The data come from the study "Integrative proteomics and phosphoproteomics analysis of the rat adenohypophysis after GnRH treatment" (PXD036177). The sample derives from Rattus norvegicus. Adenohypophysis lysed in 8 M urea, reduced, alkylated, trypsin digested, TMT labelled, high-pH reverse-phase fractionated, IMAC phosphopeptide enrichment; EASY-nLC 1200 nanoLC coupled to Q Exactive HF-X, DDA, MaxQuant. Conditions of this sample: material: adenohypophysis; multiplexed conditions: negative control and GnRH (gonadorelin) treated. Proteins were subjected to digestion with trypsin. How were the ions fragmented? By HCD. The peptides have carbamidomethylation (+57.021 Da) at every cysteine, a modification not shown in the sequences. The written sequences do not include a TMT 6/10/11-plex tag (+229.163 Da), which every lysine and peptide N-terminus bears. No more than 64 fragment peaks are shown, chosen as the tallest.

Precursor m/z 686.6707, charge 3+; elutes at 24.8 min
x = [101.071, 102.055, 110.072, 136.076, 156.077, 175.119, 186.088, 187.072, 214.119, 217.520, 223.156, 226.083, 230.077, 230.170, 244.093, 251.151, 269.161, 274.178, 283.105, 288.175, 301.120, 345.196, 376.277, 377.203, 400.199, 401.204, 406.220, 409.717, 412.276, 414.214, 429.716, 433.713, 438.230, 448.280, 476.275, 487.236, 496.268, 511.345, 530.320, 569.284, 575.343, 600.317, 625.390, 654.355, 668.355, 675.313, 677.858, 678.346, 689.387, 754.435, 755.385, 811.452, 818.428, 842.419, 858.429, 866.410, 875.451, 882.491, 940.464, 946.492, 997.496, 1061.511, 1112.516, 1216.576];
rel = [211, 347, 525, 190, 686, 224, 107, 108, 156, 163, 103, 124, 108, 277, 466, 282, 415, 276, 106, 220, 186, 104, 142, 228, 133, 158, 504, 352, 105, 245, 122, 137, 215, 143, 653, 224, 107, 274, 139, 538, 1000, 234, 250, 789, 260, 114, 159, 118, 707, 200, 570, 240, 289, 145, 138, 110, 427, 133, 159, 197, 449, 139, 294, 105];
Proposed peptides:
- M[Oxidation]VVNEGADGGQSVYHIH, 99%
Mods: oxidation on M1 | Matched intensity: 74% | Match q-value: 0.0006 | Source protein: Adenosine 5'-monophosphoramidase HINT1 (Hint1, P62959) | Location: 96-112 | Measured neutral mass: 2056.990 Da | Order not shown by the fragments: G10-Q11
Peak annotations: imm. Q = 101.07 | imm. E = 102.06 | imm. H = 110.07 | imm. Y = 136.08 | y1 = 156.08 | GQ internal = 186.09 | EG internal = 187.07 | VN internal = 214.12 | NE-H2O internal = 226.08 | DGG internal = 230.08 | whole tag = 230.17 | NE internal = 244.09 | y2-H2O = 251.15 | y2 = 269.16 | b1 = 377.20 | VYH internal = 400.20 | y3 = 406.22 | b2-CH4SO = 412.28 | YHI internal = 414.21 | y7-NH3++ = 433.71 | a2 = 448.28 | b2 = 476.28 | b3-CH4SO = 511.35 | y4 = 569.28 | b3 = 575.34 | b4-CH4SO = 625.39 | y5 = 668.36 | b4 = 689.39 | b5-CH4SO = 754.44 | y6 = 755.39 | b6-CH4SO = 811.45 | b5 = 818.43 | b6-NH3 = 858.43 | y7-NH3 = 866.41 | b6 = 875.45 | b7-CH4SO = 882.49 | y8 = 940.46 | b7 = 946.49 | y9 = 997.50 | b8 = 1061.51 | y10 = 1112.52